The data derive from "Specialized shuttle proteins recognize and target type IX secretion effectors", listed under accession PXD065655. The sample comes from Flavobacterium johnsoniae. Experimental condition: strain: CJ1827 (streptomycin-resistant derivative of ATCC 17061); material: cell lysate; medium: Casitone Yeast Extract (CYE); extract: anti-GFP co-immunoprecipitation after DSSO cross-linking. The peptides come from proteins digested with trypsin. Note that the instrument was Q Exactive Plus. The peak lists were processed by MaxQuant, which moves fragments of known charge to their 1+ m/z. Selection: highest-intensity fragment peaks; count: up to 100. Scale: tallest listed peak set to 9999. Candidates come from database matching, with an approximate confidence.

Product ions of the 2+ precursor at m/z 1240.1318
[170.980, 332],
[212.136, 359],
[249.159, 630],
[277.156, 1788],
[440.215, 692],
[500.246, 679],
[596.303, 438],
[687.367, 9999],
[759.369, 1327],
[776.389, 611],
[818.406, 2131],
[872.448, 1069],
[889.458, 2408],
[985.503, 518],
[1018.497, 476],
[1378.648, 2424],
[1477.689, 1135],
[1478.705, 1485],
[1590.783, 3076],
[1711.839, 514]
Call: YLISANNILVSC[+57.0215]LEAMPNLDTK
Match confidence: fairly high
Theoretical neutral mass: 2478.2498 Da; Precursor mass error: -0.3 ppm; Species: Flavobacterium johnsoniae; Order not shown by the fragments: Y1-L2, I3-N7, S11-L13, P17-K22
Explained peaks: a2 at 249.159; b2 at 277.156; internal-PNLD at 440.215; y6 at 687.367; b7-17 at 759.369; b7 at 776.389; y7 at 818.406; b8-17 at 872.448; y8 at 889.458; y9 at 1018.497; y12 at 1378.648; y13 at 1477.689; y13 isotope at 1478.705; y14 at 1590.783